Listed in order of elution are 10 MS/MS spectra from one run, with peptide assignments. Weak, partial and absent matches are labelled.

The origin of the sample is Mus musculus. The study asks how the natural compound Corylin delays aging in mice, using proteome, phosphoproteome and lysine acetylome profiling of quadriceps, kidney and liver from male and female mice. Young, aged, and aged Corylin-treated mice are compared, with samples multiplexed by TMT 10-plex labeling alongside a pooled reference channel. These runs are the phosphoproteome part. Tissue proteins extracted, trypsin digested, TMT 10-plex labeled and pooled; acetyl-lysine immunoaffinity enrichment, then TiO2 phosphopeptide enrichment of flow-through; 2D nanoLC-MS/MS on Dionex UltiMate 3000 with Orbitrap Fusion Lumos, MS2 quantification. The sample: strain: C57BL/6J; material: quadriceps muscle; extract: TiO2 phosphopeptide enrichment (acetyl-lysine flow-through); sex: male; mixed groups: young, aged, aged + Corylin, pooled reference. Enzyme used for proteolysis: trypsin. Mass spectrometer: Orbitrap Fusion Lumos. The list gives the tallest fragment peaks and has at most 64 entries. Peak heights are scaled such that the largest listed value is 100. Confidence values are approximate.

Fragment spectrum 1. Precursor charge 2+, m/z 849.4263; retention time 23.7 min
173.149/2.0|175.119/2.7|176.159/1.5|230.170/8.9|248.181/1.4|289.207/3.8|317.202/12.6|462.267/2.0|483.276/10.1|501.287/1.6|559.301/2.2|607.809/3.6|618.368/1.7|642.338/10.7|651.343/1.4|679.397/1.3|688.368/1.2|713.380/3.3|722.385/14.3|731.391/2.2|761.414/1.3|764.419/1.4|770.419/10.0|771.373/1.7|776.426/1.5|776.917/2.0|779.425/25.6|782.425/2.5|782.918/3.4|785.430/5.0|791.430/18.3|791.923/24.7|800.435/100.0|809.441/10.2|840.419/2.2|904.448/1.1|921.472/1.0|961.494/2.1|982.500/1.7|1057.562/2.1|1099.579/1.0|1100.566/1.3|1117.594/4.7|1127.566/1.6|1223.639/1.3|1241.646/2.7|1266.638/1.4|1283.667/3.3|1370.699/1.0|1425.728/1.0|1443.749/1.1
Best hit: [TMT6plex]-SPS[Phospho]PVSSERSLSR (confidence 98%)
Calculated mass: 1696.8348 Da
Explained peaks: precursor-H3PO4++ (800.44), b1 (317.20), y12-H3PO4++ (642.34), b3-H3PO4 (483.28), intact tag (230.17), y10 (1117.59), a1 (289.21), y12-H3PO4 (1283.67), b12-H3PO4++ (713.38), y1 (175.12), precursor-H2O++ (840.42), y10++ (559.30), y4 (462.27), y5 (618.37), b8-H3PO4 (982.50), b5-H3PO4 (679.40), y10-NH3 (1100.57), y8-NH3 (904.45), y10-H2O (1099.58), y8 (921.47)

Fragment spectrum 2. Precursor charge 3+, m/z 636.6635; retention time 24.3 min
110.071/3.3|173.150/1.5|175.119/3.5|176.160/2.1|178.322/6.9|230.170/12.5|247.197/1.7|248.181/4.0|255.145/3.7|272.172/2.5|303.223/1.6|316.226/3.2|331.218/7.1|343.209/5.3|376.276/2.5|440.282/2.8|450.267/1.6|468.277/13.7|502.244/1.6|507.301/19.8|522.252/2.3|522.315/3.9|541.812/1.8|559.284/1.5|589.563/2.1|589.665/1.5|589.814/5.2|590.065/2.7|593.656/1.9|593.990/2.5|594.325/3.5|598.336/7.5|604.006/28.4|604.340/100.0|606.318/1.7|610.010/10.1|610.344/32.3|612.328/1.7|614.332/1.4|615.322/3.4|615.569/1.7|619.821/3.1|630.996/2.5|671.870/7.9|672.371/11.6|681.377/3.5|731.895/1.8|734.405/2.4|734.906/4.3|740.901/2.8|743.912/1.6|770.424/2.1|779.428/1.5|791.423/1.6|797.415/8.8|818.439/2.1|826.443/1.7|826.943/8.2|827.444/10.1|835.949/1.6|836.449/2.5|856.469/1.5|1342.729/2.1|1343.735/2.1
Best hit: [TMT6plex]-THPYS[Phospho]PK[TMT6plex]SEAPR (confidence 99%)
Calculated mass: 1906.9708 Da
Explained peaks: precursor-H3PO4+++ (604.01), y7++ (507.30), b2 (468.28), intact tag (230.17), y10-H3PO4++ isotope (672.37), b5-H3PO4 (797.42), y10-H3PO4++ (671.87), b1 (331.22), y3 (343.21), y2-NH3 (255.15), y1 (175.12), H immonium (110.07), a2 (440.28), y2 (272.17), b9-H3PO4++ (734.41), y10-H3PO4 isotope (1343.74), y10-H3PO4 (1342.73), y8-H3PO4++ (541.81), a1 (303.22), b2-H2O (450.27), y5 (559.28)

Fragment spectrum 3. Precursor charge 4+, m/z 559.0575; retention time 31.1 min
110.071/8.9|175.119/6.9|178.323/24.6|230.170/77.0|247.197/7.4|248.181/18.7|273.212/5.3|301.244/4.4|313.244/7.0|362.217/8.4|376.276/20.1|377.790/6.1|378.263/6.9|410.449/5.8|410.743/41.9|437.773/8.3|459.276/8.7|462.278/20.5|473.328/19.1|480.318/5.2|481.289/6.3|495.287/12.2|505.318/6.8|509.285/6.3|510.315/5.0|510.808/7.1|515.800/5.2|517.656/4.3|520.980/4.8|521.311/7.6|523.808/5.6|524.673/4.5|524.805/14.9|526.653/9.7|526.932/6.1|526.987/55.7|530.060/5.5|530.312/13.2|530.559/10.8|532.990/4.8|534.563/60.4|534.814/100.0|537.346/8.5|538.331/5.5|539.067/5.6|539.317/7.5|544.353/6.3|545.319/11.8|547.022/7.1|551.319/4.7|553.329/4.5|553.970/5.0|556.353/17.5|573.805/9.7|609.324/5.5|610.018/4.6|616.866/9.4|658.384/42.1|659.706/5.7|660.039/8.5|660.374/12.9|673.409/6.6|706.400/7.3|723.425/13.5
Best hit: [TMT6plex]-K[TMT6plex]ASESSALT[Phospho]PPTPRPR (confidence 55%) / [TMT6plex]-K[TMT6plex]ASESS[Phospho]ALTPPTPRPR (confidence 30%) / something else (confidence 15%)
The doubt is over which residue is modified.
Explained peaks for the first candidate: precursor-H3PO4++++ isotope (534.81), intact tag (230.17), precursor-H3PO4++++ (534.56), b9-H3PO4++ (658.38), y7++ (410.74), b6++ (524.81), y6 (723.43), b8++ (616.87), y6++ (362.22), b4++ (437.77), y6-NH3 (706.40), y1 (175.12), b5++ (481.29), b6-H2O++ (515.80), b7-H2O++ (551.32)

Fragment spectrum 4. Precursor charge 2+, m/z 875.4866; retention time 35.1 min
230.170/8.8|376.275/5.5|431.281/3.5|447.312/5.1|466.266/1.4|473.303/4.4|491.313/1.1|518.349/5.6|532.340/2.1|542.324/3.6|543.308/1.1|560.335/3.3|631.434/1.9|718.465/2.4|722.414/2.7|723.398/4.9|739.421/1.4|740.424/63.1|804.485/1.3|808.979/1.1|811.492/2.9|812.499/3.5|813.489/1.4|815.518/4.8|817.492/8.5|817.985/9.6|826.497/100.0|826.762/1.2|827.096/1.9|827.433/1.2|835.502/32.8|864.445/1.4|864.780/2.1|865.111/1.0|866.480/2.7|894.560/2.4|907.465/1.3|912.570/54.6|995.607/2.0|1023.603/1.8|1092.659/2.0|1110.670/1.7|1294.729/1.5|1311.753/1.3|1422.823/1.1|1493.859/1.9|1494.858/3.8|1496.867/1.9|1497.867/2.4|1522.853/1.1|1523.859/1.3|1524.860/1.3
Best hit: [TMT6plex]-SRSPT[Phospho]PPSIAAK[TMT6plex] (confidence 98%)
Calculated mass: 1748.9592 Da
Explained peaks: precursor-H3PO4++ (826.50), b5-H3PO4 (740.42), y7 (912.57), intact tag (230.17), y3 (518.35), y1 (376.28), y2 (447.31), y6 (815.52), b2 (473.30), b3-H2O (542.32), b3 (560.34), precursor-H2O++ (866.48), y7-H2O (894.56), y5 (718.47), a3 (532.34), y9-H3PO4 (1092.66), y8-H3PO4 (995.61), y4 (631.43), internal-PPSIA (466.27), b3-NH3 (543.31)

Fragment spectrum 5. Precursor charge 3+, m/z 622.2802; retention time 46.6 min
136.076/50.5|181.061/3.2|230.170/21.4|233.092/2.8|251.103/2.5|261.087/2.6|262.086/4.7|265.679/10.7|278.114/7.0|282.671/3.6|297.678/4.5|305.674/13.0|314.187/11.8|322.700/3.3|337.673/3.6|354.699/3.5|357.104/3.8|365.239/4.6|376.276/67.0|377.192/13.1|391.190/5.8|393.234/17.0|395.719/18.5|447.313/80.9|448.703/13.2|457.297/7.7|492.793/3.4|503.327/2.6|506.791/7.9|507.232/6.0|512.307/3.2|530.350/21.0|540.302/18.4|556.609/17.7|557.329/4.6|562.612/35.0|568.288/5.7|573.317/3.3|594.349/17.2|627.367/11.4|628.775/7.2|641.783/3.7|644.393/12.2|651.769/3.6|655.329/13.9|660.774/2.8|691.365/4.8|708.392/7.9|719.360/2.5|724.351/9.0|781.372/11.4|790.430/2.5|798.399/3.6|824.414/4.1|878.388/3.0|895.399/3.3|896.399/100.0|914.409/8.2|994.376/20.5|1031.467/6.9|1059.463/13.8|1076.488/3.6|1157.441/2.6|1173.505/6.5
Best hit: [TMT6plex]-YFDS[Phospho]GDYNM[Oxidation]AK[TMT6plex] (confidence 99%)
Calculated mass: 1863.8156 Da
Explained peaks: b6-H3PO4 (896.40), y2 (447.31), y1 (376.28), Y immonium (136.08), intact tag (230.17), y3-CH4SO (530.35), b6 (994.38), b2 (540.30), y3 (594.35), b1 (393.23), b3 (655.33), b7-H3PO4 (1059.46), y4-CH4SO (644.39), b5-H3PO4 (781.37), y3-CH4SO++ (265.68), b4-H3PO4 (724.35), y4 (708.39), internal-YN (278.11), b8-H3PO4 (1173.51), y4-NH3 (691.37), internal-NM[Oxidation] (262.09), a1 (365.24), y3++ (297.68), y4++ (354.70), y4-CH4SO++ (322.70), a2 (512.31), b7 (1157.44)

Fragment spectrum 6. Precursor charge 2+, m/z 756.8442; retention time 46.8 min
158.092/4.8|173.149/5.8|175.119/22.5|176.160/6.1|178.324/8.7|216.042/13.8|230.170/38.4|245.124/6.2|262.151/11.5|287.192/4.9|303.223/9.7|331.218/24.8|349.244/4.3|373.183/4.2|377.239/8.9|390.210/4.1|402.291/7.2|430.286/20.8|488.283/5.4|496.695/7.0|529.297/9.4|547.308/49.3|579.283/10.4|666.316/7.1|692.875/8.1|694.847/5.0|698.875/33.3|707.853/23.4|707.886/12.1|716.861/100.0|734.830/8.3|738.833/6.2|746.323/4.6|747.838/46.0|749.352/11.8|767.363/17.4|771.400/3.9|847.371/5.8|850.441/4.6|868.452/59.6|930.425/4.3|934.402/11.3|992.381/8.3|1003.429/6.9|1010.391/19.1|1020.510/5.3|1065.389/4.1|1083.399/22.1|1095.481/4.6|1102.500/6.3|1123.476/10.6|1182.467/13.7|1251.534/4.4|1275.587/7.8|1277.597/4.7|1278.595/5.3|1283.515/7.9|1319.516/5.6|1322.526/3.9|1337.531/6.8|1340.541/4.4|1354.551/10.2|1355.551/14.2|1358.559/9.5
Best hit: [TMT6plex]-TVC[Methylthio]STY[Phospho]LQSR (confidence 99%)
Calculated mass: 1511.6716 Da
Explained peaks: precursor-H2O++ (747.84), intact tag (230.17), b1 (331.22), precursor-H3PO4++ (707.85), y1 (175.12), y8 (1083.40), b2 (430.29), b6 (1010.39), b5 (767.36), Y(ph) immonium (216.04), y9 (1182.47), b5-H2O (749.35), y2 (262.15), y7 (934.40), b7 (1123.48), b3 (579.28), a1 (303.22), b6-H2O (992.38), a2 (402.29), b4 (666.32), y2-NH3 (245.12), y6 (847.37), y1-NH3 (158.09), a7 (1095.48), y5 (746.32), b8 (1251.53), y3-NH3 (373.18), y3 (390.21), y8-H2O (1065.39)

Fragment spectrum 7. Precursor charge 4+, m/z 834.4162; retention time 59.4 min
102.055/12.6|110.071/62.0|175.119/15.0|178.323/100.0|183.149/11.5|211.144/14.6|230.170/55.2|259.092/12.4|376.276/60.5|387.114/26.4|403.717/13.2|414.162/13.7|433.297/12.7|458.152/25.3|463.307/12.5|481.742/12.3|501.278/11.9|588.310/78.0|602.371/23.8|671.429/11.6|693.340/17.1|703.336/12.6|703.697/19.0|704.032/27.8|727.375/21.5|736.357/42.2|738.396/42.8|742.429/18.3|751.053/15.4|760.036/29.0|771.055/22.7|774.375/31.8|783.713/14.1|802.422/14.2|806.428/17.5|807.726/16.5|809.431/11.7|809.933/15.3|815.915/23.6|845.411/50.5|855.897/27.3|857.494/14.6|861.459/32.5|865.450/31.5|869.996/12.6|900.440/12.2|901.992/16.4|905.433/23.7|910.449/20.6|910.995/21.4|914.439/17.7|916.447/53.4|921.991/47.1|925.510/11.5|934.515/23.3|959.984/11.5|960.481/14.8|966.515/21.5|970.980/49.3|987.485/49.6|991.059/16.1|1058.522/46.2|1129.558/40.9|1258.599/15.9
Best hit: [TMT6plex]-TSLAS[Phospho]LRSEQSNGSVLHEAAAAAADSPAGTR (confidence 55%) / [TMT6plex]-TSLASLRS[Phospho]EQSNGSVLHEAAAAAADSPAGTR (confidence 10%) / [TMT6plex]-T[Phospho]SLASLRSEQSNGSVLHEAAAAAADSPAGTR (confidence 5%) / [TMT6plex]-TS[Phospho]LASLRSEQSNGSVLHEAAAAAADSPAGTR (confidence 5%) / something else (confidence 25%)
The doubt is over which residue is modified.
Explained peaks for the first candidate: y6 (588.31), H immonium (110.07), intact tag (230.17), y10 (916.45), y9 (845.41), y11 (987.49), y12 (1058.52), y13 (1129.56), y8 (774.38), b14-NH3++ (855.90), b4 (602.37), b15-NH3++ (905.43), y14 (1258.60), y1 (175.12), E immonium (102.06), y7 (703.34), y5 (501.28)

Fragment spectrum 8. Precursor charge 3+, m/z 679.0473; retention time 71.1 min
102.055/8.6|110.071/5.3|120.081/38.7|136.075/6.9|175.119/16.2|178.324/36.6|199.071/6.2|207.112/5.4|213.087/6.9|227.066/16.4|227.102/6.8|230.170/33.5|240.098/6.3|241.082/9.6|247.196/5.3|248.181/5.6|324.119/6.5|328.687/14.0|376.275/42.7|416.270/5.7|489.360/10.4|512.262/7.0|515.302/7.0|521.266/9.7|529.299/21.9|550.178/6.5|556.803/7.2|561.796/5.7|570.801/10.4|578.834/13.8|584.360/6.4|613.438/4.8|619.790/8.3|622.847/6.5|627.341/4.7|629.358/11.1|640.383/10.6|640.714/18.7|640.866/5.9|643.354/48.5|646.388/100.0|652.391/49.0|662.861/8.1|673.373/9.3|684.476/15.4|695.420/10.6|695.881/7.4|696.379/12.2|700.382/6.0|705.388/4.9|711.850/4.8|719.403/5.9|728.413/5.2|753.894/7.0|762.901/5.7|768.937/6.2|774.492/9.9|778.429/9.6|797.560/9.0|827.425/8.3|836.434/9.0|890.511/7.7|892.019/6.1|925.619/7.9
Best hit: [TMT6plex]-GSRGS[Phospho]LNEQIALVLIR (confidence 70%) / [TMT6plex]-GS[Phospho]RGSLNEQIALVLIR (confidence 30%)
The doubt is over which residue is modified.
Explained peaks for the first candidate: precursor-H3PO4+++ (646.39), intact tag (230.17), y1 (175.12), y6 (684.48), b5-H3PO4++ (328.69), b9-H3PO4++ (570.80), precursor-NH3+++ (673.37), y7 (797.56), E immonium (102.06), b9++ (619.79), b11-H3PO4++ (662.86), y8 (925.62), b13-H3PO4++ (768.94), b12-H3PO4++ (719.40), b11++ (711.85), y5 (613.44), b10-H3PO4++ (627.34)

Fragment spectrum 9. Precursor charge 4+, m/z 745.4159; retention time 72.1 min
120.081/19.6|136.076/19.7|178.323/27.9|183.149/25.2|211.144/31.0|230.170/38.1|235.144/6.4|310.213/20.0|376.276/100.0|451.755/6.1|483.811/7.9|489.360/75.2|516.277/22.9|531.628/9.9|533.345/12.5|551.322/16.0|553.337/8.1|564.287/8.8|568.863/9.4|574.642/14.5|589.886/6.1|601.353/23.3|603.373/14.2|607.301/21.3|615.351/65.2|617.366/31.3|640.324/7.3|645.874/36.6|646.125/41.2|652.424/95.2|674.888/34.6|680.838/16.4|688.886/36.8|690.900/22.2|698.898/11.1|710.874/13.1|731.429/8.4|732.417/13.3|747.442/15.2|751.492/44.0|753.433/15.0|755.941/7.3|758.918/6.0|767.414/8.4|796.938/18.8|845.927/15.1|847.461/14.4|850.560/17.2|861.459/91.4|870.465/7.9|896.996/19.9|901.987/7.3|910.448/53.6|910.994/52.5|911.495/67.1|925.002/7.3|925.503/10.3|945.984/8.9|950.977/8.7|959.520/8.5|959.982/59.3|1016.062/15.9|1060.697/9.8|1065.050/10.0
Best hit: [TMT6plex]-HLEK[TMT6plex]VAS[Phospho]EEEEVPLVVYLK[TMT6plex] (confidence 99%)
Calculated mass: 2977.6386 Da
Explained peaks: y1 (376.28), y3 (652.42), b11-H3PO4++ (861.46), y2 (489.36), b12-H3PO4++ isotope (911.50), b12++ (959.98), b11++ (910.45), b12-H3PO4++ (910.99), y4 (751.49), intact tag (230.17), internal-PL (211.14), internal-PL-CO (183.15), b11+++ (607.30), internal-VPL (310.21), Y immonium (136.08), b10-H3PO4++ (796.94), y5 (850.56), b14-H3PO4++ (1016.06), b10++ (845.93), b7-H3PO4++ (603.37), b9-H3PO4++ (732.42), b5++ (533.35), b14++ (1065.05), y7 (1060.70), b6++ (568.86), b10+++ (564.29), b12-H2O++ (950.98), b13-H3PO4++ (959.52), b4++ (483.81), b12+++ (640.32)

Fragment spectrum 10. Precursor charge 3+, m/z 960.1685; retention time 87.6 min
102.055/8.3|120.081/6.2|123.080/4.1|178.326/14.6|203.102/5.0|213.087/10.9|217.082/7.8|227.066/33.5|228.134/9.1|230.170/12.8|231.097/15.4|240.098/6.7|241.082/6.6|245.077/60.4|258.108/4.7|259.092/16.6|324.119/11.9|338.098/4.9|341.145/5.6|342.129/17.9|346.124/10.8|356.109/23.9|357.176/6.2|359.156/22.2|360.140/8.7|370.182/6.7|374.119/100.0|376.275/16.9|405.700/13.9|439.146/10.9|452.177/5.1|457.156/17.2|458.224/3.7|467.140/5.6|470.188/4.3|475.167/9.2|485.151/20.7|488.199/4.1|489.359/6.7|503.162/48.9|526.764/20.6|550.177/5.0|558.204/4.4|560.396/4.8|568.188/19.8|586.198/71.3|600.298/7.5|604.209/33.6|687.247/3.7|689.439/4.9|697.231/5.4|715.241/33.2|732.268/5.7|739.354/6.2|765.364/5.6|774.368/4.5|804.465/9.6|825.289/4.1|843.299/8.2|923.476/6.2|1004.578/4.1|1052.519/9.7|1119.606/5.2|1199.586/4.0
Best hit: [TMT6plex]-EQHDALEFFNSLVDSLDEALK[TMT6plex] (confidence 99%)
Calculated mass: 2877.4802 Da
Explained peaks: b7++ (526.76), y1 (376.28), b5++ (405.70), intact tag (230.17), b7 (1052.52), y5 (804.47), E immonium (102.06), b8++ (600.30), b4++ (370.18), y2 (489.36), F immonium (120.08), b4 (739.35), b6 (923.48), b11-H2O++ (765.36), y8 (1119.61), y4 (689.44), y3 (560.40), b11++ (774.37), y7 (1004.58), b8 (1199.59)